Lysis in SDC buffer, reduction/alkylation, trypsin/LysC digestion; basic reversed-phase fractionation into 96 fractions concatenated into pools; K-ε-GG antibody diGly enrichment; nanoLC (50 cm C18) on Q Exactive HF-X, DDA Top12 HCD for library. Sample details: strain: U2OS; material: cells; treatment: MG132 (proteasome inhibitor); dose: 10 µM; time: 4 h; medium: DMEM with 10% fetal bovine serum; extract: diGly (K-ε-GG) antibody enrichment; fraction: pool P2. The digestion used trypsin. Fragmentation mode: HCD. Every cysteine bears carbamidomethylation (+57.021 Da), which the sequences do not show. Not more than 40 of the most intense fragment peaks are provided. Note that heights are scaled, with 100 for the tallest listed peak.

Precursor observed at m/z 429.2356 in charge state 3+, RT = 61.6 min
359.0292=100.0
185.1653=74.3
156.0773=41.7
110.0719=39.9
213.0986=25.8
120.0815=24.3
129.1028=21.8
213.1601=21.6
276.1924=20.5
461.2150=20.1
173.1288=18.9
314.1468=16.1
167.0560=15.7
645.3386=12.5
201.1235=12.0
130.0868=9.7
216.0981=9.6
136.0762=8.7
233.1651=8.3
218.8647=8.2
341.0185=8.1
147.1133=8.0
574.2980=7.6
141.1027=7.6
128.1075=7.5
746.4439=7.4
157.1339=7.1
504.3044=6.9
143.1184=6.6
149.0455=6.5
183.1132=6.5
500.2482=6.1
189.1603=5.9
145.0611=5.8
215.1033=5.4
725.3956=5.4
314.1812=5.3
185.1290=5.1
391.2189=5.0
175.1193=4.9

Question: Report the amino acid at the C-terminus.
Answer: The residue is histidine (H).

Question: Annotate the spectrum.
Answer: 156.08 is y1 | 213.10 is y2 | 314.15 is y3 | 461.22 is y4 | 574.30 is y5 | 645.34 is y6 | 213.16 is b2 | 185.17 is a2 | 157.13 is internal AI-CO | 185.13 is internal AI | 215.10 is internal VD | 314.18 is internal AK[+114.0429] | 500.25 is internal DAK[+114.0429]A | 110.07 is H immonium | 120.08 is F immonium

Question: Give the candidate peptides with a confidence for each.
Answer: IVDAK[+114.0429]AIFTGH
How sure: 99%

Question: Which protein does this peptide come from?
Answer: Histone-binding protein RBBP7 (RBBP7, Q16576), residues 215 to 225.

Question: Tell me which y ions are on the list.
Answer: y1, y2, y3, y4, y5 and y6.

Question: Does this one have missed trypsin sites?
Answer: No missed sites.